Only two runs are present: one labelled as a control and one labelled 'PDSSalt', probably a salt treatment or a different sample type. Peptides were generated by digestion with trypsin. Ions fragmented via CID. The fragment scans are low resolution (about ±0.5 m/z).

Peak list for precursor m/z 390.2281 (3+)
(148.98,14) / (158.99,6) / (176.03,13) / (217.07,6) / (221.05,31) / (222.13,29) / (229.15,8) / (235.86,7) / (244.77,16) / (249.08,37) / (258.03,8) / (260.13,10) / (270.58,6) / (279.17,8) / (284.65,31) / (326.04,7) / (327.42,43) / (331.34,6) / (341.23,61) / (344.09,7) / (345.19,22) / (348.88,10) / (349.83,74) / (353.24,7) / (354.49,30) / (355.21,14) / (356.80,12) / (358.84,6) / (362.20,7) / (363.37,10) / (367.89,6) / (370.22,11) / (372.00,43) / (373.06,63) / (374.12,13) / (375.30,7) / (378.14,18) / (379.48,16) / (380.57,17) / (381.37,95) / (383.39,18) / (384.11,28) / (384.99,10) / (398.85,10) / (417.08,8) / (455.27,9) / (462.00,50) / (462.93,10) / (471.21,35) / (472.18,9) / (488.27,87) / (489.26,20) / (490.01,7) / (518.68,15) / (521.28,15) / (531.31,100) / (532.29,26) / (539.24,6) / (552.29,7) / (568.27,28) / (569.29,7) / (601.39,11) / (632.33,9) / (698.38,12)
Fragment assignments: 260.13 y2, 488.27 y4, 244.77 y4^2, 601.39 y5, 698.38 y6, 349.83 y6^2, 372.00 b3, 471.21 b4, 568.27 b5, 284.65 b5^2, 341.23 b6^2, 398.85 b7^2, 455.27 b8^2, 355.21 y3-H2O, 344.09 a3, 472.18 b4 iso1, 489.26 y4 iso1, 569.29 b5 iso1
Rank 1: YHAVPLDLLK
Confidence: confident
Close rivals: none
Modified residues: none | Molecular formula: C56H89N13O14 | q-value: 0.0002 | Precursor neutral mass: 1167.662 Da | Stretches of unproven order: Y1-A3, L9-K10